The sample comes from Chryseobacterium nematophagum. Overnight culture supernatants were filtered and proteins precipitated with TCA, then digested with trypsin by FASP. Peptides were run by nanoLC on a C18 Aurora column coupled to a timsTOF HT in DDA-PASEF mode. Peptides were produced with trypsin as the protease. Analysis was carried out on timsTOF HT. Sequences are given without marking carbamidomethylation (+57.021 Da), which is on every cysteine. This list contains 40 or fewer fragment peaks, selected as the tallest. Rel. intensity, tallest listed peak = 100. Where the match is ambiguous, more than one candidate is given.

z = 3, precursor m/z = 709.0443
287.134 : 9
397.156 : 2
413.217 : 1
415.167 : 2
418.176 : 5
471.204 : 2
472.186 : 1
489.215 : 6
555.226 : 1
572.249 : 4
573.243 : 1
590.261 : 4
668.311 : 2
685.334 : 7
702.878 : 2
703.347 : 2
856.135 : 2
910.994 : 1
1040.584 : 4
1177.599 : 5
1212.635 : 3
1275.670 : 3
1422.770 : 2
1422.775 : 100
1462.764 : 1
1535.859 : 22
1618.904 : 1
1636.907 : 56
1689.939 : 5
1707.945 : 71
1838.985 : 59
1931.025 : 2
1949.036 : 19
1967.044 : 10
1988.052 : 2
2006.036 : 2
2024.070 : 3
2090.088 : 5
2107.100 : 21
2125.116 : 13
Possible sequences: {"TGQMATIPIGDQGRNPIEVK": 0.90}
Theoretical neutral mass: 2124.0997 Da | Explained intensity: 67% | Bond coverage: 9 of 19 | Order not shown by the fragments: P8-I9, G10-D11, Q12-K20
Peaks accounted for: b3 (287.134), b4 (418.176), b5-H2O (471.204), b5-NH3 (472.186), b5 (489.215), b6-H2O (572.249), b6 (590.261), b7-H2O (685.334), b7 (703.347), y17-H2O++ (910.994), y9 (1040.584), y11 (1212.635), y13 (1422.770), y14 (1535.859), y15-H2O (1618.904), y15 (1636.907), y16-H2O (1689.939), y16 (1707.945), y17 (1838.985), y18-H2O (1949.036), y18 (1967.044), y19 (2024.070), precursor (2125.116)